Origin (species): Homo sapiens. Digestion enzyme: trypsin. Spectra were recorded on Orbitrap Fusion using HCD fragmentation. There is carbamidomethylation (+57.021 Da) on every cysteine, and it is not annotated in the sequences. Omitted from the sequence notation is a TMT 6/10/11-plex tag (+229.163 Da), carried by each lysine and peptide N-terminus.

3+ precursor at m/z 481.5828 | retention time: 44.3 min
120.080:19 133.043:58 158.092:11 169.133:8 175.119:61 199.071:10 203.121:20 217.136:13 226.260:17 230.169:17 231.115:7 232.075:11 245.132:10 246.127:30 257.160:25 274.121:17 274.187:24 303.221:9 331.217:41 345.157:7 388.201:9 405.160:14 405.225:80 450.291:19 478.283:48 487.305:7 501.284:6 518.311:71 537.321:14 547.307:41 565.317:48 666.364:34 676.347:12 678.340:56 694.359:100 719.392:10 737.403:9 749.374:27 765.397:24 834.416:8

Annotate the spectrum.
y1 (175.119) | y2 (274.187) | y3 (405.225) | y4 (518.311) | y5 (678.340) | y6 (749.374) | b1 (331.217) | b2 (478.283) | b3 (565.317) | b4 (694.359) | b5 (765.397) | y1-17 (158.092) | y2-17 (257.160) | y3-17 (388.201) | y4-17 (501.284) | b3-18 (547.307) | b4-18 (676.347) | a1 (303.221) | a2 (450.291) | a3 (537.321) | a4 (666.364) | a5 (737.403) | internal MV-28 (203.121) | internal LM-28 (217.136) | internal MV (231.115) | internal AC (232.075) | internal LM (245.132) | internal CL-28 (246.127) | internal CL (274.121) | internal ACL (345.157) | internal CLM (405.160) | F immonium (120.080) | C(cam) immonium (133.043) | tag ion (230.169)

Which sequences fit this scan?
- TFSEACLMVR, probability 0.99

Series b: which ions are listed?
b1, b2, b3, b4 and b5.

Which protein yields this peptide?
Small ribosomal subunit protein mS29 (DAP3, P51398), residues 93 to 102.

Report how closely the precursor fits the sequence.
With a calculated m/z of 481.5826, the error comes to +0.4 ppm.